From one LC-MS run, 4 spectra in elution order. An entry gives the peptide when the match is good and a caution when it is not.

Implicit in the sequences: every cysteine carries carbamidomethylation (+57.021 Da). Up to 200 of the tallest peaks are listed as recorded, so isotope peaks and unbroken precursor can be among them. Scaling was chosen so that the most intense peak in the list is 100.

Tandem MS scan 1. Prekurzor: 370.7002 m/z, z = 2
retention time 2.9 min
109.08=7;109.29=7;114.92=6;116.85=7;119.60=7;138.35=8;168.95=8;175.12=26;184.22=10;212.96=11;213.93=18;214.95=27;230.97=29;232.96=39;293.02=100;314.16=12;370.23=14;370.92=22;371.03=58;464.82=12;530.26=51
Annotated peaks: nothing assigned
Candidate: no reliable match

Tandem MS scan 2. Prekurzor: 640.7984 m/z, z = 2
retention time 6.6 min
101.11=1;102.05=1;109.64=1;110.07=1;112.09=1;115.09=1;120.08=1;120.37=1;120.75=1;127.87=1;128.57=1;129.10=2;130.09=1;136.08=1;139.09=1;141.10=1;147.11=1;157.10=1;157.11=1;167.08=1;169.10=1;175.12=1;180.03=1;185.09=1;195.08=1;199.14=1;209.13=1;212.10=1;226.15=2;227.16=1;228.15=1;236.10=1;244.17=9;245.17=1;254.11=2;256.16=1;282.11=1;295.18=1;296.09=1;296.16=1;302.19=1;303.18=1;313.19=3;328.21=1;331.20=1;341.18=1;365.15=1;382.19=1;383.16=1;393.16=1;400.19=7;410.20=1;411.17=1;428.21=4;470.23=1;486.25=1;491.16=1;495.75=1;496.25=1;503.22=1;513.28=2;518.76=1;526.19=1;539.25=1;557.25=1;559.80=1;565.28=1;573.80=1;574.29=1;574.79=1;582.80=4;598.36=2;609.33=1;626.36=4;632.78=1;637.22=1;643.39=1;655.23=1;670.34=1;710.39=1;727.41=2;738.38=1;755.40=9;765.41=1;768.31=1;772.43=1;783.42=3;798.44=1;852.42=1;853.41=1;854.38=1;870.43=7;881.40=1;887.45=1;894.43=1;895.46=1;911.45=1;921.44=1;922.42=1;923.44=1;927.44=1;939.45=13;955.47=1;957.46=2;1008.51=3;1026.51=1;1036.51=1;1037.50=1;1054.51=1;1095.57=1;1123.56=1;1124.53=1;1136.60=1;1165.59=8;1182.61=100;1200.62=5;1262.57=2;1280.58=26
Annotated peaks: nothing assigned
Candidate: unknown

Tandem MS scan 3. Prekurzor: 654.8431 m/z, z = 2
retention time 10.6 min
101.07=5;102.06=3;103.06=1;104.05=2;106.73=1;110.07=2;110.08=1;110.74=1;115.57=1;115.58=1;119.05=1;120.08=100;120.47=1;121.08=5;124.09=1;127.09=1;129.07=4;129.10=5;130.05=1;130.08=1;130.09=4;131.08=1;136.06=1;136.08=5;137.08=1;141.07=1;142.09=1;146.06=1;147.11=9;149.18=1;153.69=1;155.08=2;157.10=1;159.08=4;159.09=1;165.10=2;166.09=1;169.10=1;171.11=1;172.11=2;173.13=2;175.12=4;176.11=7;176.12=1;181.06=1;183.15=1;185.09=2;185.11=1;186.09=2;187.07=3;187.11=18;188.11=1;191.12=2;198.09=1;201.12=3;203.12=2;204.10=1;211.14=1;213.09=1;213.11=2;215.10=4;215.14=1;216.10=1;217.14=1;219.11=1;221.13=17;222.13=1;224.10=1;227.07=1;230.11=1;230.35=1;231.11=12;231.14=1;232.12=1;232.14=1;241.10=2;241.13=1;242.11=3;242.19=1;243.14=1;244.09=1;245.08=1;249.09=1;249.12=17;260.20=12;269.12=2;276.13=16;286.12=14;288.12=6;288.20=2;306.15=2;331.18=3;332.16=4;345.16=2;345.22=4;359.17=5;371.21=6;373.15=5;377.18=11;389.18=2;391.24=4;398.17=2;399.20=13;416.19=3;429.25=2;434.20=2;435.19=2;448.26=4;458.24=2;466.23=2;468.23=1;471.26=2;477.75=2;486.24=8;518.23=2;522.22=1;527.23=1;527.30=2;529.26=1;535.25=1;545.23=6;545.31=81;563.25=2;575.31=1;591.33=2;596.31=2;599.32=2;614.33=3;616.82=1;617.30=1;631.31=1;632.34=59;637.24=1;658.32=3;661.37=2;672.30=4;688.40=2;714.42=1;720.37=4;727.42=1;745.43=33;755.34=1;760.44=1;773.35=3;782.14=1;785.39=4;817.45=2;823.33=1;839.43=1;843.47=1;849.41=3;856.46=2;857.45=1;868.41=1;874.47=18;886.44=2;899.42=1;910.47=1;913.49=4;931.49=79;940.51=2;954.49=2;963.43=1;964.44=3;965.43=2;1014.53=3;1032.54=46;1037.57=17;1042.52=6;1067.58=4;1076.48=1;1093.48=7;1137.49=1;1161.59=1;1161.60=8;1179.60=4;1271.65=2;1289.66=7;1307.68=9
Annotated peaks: nothing assigned
Candidate: no confident match

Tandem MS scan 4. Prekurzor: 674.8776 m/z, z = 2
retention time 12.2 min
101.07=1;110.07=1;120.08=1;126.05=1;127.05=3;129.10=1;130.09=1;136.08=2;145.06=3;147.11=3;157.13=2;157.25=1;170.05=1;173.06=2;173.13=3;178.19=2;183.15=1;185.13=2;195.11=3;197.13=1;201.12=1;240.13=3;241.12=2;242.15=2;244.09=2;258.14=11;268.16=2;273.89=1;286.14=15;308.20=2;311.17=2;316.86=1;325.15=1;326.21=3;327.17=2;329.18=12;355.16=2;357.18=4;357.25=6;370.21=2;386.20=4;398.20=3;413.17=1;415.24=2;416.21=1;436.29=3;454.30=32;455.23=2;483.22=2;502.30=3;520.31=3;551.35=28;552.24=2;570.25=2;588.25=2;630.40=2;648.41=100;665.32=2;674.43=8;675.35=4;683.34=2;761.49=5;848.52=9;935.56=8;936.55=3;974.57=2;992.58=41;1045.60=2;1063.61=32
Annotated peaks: nothing assigned
Candidate: unidentified

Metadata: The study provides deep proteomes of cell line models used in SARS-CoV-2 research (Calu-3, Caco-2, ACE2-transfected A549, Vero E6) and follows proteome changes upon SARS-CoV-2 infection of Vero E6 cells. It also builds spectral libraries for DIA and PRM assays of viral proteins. The sample: material: cells. Proteolysis: trypsin. Data acquired on Orbitrap Fusion Lumos.